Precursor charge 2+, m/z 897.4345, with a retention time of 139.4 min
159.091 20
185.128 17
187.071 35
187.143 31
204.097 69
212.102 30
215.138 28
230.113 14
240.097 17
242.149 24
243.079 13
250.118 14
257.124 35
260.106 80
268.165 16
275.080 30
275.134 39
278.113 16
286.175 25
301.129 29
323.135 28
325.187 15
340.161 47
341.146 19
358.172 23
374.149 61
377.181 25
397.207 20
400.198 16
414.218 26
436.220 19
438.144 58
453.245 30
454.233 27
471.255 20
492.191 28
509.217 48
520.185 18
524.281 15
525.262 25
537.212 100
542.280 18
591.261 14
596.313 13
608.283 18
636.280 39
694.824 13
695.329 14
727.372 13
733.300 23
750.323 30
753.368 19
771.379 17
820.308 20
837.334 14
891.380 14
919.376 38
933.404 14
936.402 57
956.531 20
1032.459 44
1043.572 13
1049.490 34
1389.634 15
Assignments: immonium W at 159.091, int IA at 185.128, y2-NH3 at 187.071, int TI-CO at 187.143, y2 at 204.097, int QT-H2O at 212.102, int TI at 215.138, int QT at 230.113, int IQ at 242.149, int NY-CO at 250.118, y3-H2O at 257.124, b2 at 260.106, int TIA-H2O at 268.165, int C(cam)N at 275.080, y3 at 275.134, int NY at 278.113, int TIA at 286.175, int NW at 301.129, int QQT-H2O at 340.161, int QQT at 358.172, b3 at 374.149, int NYV at 377.181, int VNW at 400.198, int C(cam)NY at 438.144, y5-H2O at 471.255, a4 at 509.217, b4-NH3 at 520.185, b4 at 537.212, a5 at 608.283, b5 at 636.280, y7-H2O at 727.372, b6-NH3 at 733.300, b6 at 750.323, b7-NH3 at 919.376, b7 at 936.402, b8-NH3 at 1032.459, b8 at 1049.490, b11-NH3 at 1389.634
What it could be:
1. VC(cam)NYVNWIQQTIAAN	firm
Formula: C79H120N22O24S
Explained intensity: 72%
Bond coverage: 9 of 14
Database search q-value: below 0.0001
Organism: Sus scrofa
Observed mass: 1792.854 Da
Residues the ladder does not order: V1-C2, Q9-I12, A14-N15

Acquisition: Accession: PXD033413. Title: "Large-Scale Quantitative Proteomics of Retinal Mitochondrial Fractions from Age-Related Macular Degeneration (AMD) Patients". Species: Homo sapiens. The sample: material: retinal pigment epithelium, organelle-enriched fraction; clinical group: no AMD (Minnesota Grading System stage 1). Digestion protease: trypsin. The instrument was Orbitrap Fusion Lumos.